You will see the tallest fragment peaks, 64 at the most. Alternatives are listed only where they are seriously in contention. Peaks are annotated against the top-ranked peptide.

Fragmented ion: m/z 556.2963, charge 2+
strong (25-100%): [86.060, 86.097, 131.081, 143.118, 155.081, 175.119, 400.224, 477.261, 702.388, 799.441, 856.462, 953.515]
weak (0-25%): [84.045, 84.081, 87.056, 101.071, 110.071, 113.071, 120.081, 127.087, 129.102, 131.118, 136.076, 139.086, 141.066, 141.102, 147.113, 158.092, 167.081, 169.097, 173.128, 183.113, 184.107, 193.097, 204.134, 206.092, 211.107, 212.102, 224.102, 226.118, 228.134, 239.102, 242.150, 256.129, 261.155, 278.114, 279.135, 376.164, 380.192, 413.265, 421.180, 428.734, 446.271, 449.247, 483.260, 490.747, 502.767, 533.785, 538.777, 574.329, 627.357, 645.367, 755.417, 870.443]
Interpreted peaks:
ion	m/z
y1 +R	175.119
y4 +SAL	446.271
y5 +Q	574.329
y6 +A	645.367
y7 +G	702.388
y8 +P	799.441
y8++	400.224
y9 +G	856.462
y9++	428.734
y10 +P	953.515
y10++	477.261
b2 +[+57.0215]-TP	256.129
y1-NH3	158.092
y6-H2O	627.357
a1	131.081
a2	228.134
internal-PG-CO	127.087
internal-PG	155.081
internal-GPG	212.102
internal-PGA	226.118
internal-PGPGA	380.192
imm. Q-NH3	84.045
imm. L/I	86.097
imm. Q	101.071
Best hit: [+57.0215]-TPGPGAQSALR
P(correct): 0.70
Runners-up: none found
Neutral mass: 1110.578 Da

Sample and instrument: Sample details: genotype: wild type; material: liver. The digestion used trypsin. Spectra were acquired by HCD fragmentation.